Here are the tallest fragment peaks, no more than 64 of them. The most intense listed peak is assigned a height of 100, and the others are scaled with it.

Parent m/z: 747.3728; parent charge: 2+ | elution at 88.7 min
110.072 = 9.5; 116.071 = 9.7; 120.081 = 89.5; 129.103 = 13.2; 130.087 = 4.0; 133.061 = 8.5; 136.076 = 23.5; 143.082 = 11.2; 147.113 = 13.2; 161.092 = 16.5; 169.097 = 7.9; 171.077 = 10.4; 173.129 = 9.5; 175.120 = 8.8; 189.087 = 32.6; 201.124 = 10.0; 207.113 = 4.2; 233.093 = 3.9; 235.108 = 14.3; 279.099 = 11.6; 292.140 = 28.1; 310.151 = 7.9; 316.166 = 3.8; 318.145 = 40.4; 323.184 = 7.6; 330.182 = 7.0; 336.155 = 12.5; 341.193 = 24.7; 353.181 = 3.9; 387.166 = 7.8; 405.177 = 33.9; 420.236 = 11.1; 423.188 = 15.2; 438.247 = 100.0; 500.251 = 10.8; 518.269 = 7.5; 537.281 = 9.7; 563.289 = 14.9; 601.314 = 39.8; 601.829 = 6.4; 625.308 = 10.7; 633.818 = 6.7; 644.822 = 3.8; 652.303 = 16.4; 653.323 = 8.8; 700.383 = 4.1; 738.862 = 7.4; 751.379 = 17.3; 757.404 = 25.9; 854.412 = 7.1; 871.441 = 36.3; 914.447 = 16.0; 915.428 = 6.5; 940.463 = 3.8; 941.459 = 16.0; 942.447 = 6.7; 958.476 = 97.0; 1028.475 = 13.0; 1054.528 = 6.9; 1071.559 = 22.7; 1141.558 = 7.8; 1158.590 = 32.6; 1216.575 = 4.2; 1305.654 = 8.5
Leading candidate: STFSLSNGVYPH[+57.0215]K
Conf.: 0.90
Other possibilities: none
Modifications: carbamidomethylation on H12
Precursor error: +0.0 ppm
Measured neutral mass: 1492.731 Da
Residues the ladder does not order: S1-T2
Fragment assignments: 110.07 immonium H; 120.08 immonium F; 129.10 y1-H2O; 130.09 y1-NH3; 136.08 immonium Y; 147.11 y1; 161.09 a2; 171.08 b2-H2O; 173.13 internal SL-CO; 189.09 b2; 201.12 internal SL; 207.11 internal FS-CO; 235.11 internal FS; 292.14 internal PH[+57.0215]; 318.15 b3-H2O; 323.18 y2-H2O; 336.16 b3; 341.19 y2; 405.18 b4-H2O; 420.24 y3-H2O; 423.19 b4; 438.25 y3; 601.31 y4; 644.82 y11-NH3++; 700.38 y5; 738.86 p-NH3++; 757.40 y6; 854.41 y7-NH3; 871.44 y7; 940.46 y8-H2O; 941.46 y8-NH3; 958.48 y8; 1054.53 y9-NH3; 1071.56 y9; 1141.56 y10-NH3; 1158.59 y10; 1305.65 y11

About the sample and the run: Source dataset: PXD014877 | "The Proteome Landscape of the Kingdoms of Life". Sample details: organism: Gallus gallus; fraction: high-pH fraction 7. The protease used was trypsin. Instrument and fragmentation method: Q Exactive, HCD.